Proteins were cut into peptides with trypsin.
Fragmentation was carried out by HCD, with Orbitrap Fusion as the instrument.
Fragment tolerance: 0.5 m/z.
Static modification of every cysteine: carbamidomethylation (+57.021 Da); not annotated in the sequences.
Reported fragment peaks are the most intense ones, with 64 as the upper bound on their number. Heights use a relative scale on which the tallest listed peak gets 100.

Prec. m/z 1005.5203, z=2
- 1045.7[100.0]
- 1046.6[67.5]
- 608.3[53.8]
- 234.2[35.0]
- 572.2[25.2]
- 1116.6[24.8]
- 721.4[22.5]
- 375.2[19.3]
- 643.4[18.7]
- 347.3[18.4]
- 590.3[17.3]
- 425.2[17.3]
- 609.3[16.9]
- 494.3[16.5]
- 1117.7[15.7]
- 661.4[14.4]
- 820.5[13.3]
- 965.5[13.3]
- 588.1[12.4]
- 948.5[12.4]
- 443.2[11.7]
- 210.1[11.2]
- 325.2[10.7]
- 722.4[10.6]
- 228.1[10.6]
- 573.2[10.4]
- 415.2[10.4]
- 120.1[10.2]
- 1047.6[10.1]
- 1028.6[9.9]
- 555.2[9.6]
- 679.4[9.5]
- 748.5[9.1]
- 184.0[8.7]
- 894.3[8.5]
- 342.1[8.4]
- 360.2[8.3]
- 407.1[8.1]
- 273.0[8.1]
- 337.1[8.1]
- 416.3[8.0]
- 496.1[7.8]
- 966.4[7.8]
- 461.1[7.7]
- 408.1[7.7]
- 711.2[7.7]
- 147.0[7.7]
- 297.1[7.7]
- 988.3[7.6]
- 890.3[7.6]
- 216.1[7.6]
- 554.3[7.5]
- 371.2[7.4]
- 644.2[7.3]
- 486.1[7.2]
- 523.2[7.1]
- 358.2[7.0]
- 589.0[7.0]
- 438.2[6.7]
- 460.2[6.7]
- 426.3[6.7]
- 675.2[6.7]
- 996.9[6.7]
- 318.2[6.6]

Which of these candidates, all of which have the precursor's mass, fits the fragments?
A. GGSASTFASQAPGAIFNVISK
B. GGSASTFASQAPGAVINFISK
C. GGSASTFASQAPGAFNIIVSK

GGSASTFASQAPGAVINFISK, candidate B.

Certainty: high, 99%
Fragment assignments: 120.1 = imm. F, 147.0 = y1, 184.0 = b3-18, 216.1 = y2-18, 234.2 = y2, 273.0 = b4, 342.1 = b5-18, 347.3 = y3, 360.2 = b5, 443.2 = b6-18, 461.1 = b6, 494.3 = y4, 590.3 = b7-18, 608.3 = y5, 609.3 = y5 iso1, 661.4 = b8-18, 679.4 = b8, 721.4 = y6, 722.4 = y6 iso1, 748.5 = b9-18, 820.5 = y7, 894.3 = b10, 948.5 = y9 or y19^2, 965.5 = b11, 966.4 = b11 iso1, 1028.6 = y10-17, 1045.7 = y10, 1046.6 = y10 iso1, 1116.6 = y11, 1117.7 = y11 iso1